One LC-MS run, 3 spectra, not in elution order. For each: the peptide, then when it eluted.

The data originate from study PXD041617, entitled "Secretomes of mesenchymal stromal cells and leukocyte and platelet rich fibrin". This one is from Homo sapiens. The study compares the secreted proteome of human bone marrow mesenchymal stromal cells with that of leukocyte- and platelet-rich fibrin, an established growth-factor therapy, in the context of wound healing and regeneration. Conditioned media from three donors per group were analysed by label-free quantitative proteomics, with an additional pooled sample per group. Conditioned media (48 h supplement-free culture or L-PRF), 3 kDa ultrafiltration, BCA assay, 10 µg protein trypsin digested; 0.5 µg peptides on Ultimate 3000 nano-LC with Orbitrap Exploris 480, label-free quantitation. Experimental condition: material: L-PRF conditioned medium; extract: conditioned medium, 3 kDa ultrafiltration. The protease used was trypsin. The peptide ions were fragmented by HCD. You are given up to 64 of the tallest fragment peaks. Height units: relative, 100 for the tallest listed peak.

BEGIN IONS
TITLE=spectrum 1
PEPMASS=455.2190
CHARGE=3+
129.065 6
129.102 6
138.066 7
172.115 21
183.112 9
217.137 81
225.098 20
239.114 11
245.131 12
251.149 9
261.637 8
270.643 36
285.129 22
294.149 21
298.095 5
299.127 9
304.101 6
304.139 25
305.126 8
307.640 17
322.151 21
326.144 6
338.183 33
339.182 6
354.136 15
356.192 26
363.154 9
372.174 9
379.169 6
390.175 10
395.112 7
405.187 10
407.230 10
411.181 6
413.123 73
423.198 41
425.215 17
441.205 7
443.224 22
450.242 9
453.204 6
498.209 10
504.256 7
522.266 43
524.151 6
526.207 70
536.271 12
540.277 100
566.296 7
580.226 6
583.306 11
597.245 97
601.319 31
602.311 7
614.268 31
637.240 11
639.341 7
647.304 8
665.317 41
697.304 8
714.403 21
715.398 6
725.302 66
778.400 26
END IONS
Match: DC(+57.02)HLAQVPSHTV (99%)
Fragment assignments: int SH at 225.098 | int HT at 239.114 | int HL at 251.149 | y5-H2O++ at 261.637 | y5++ at 270.643 | int C(+57.02)H at 298.095 | b5++ at 299.127 | int PSH-H2O at 304.139 | int PSH at 322.151 | int SHT at 326.144 | y3-H2O at 338.183 | y3 at 356.192 | b6++ at 363.154 | b3-H2O at 395.112 | int C(+57.02)HL at 411.181 | b3 at 413.123 | int PSHT at 423.198 | y4-H2O at 425.215 | y4 at 443.224 | int HLAQ at 450.242 | a4 at 498.209 | y5-H2O at 522.266 | b4 at 526.207 | y5 at 540.277 | b5 at 597.245 | y6 at 639.341 | a6 at 697.304 | b6 at 725.302
Retention time: 34.4 min

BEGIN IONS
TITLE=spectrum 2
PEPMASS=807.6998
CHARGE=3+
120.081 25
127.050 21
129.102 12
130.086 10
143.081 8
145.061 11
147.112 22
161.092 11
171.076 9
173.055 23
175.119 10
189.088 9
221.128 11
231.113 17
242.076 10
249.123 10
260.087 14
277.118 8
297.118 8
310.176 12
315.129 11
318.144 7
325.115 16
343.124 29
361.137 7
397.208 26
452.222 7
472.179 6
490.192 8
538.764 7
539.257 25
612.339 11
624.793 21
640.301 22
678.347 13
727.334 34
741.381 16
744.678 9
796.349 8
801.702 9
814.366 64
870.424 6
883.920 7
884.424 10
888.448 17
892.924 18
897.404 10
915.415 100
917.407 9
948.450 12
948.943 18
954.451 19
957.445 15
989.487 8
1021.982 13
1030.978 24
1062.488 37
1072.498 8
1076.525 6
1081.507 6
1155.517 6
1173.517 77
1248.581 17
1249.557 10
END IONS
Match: Q(+0.98)FTSSTSYNRGDSTFESKSYK (90%)
Fragment assignments: Imm-F at 120.081 | y1-H2O at 129.102 | y1-NH3 at 130.086 | y1 at 147.112 | a2 at 249.123 | b2-NH3 at 260.087 | b2 at 277.118 | y2 at 310.176 | b3-NH3 at 361.137 | y3 at 397.208 | y9++ at 538.764 | y5 at 612.339 | y11++ at 624.793 | y6 at 741.381 | precursor-H2O+++ at 801.702 | y7-H2O at 870.424 | y7 at 888.448 | y8 at 989.487 | y9 at 1076.525 | b10-H2O at 1155.517 | b10 at 1173.517 | y11 at 1248.581
Retention time: 34.7 min

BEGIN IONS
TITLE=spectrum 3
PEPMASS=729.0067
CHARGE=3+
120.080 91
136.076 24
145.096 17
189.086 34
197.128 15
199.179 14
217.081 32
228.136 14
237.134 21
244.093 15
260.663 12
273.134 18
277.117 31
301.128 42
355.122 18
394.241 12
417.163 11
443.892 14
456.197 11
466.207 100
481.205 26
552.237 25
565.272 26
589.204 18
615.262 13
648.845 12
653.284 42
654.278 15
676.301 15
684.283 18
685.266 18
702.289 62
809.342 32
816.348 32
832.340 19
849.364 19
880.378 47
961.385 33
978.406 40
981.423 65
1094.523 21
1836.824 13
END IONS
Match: SEEENLFEIITADEVHYF (99%)
Fragment assignments: Imm-F at 120.080 | Imm-Y at 136.076 | a2 at 189.086 | b2 at 217.081 | int VH at 237.134 | int EN at 244.093 | int HY-CO at 273.134 | int FE at 277.117 | int HY at 301.128 | y3 at 466.207 | int DEVH at 481.205 | y4 at 565.272 | b5 at 589.204 | y5-H2O at 676.301 | b6-H2O at 684.283 | b6-NH3 at 685.266 | b6 at 702.289 | y6 at 809.342 | b7-NH3 at 832.340 | b7 at 849.364 | y7 at 880.378 | b8-NH3 at 961.385 | b8 at 978.406 | y8 at 981.423 | y9 at 1094.523
Retention time: 162.9 min